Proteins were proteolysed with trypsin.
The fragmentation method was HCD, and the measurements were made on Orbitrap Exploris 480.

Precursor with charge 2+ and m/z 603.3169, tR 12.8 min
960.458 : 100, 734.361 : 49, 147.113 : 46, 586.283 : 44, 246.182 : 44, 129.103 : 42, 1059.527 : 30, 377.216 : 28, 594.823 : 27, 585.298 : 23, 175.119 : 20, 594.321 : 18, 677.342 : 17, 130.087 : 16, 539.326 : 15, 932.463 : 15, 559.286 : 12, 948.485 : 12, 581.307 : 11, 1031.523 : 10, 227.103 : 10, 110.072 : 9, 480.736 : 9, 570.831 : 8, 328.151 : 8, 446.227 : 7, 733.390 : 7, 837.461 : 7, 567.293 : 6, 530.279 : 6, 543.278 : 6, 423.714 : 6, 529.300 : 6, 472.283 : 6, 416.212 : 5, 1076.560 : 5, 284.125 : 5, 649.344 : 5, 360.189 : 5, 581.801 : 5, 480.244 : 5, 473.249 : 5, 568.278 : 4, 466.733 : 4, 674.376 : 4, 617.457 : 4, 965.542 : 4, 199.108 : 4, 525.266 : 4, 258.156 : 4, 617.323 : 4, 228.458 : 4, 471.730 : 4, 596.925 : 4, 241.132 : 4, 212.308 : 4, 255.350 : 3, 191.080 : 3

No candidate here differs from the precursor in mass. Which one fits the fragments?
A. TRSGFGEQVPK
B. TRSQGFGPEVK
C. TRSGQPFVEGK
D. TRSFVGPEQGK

Selected: B, TRSQGFGPEVK. Looking at matched b and y ions, we get 4 for A, 14 for B, 4 for C and 4 for D.

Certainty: strong, 90%
Assignments:
129.103	y1-18
130.087	y1-17
147.113	y1
199.108	internal PE-28
227.103	internal PE
241.132	b2-17
246.182	y2
258.156	b2
284.125	internal GPE
416.212	b8^2
471.730	b9-18^2
472.283	y4
473.249	b4
480.736	b9^2
529.300	y5
594.321	precursor-18^2
649.344	a6
677.342	b6
733.390	y7
734.361	b7
932.463	a9
948.485	y9
960.458	b9
1059.527	b10